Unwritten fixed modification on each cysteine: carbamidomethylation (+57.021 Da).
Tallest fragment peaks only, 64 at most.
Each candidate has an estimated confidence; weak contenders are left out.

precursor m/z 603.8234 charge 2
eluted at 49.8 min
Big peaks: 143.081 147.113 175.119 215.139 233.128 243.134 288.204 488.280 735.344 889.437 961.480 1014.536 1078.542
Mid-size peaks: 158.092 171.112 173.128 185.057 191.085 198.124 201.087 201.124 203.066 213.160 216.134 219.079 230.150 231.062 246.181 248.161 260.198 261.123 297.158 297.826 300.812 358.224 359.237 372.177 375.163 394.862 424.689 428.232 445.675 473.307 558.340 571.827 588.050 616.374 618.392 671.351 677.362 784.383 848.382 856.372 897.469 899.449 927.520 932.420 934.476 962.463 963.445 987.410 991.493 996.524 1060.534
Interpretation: KSEEM[Oxidation]LNLVK
Estimated probability: 0.99
Modified residues: oxidation on M5 | Backbone bonds with an ion: 6 of 9 | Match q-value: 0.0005 | Protein match: Cytochrome P450 1A2 (Cyp1a2, P04799) | Protein positions: 211-220 | Taxon: Rattus norvegicus | Order taken from the database: E3-L6
Marked peaks: 147.113 (y1+), 1078.542 (y9+), 246.181 (y2+), 848.382 (b7+), 216.134 (b2+), 1060.534 (b9+), 784.383 (b7-CH4SO+), 571.827 (p-CH4SO++), 897.469 (b8-CH4SO+), 927.520 (y8-CH4SO+), 198.124 (b2-H2O+), 473.307 (y4+)

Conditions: The biological source of the sample is Rattus norvegicus. Sample conditions: strain: Sprague-Dawley; material: liver; treatment: disulfiram; dose: 100 mg/kg body weight; medium: standard diet; time: 12 weeks. Cleavage enzyme: trypsin. MS instrument: Q Exactive | fragmentation: HCD.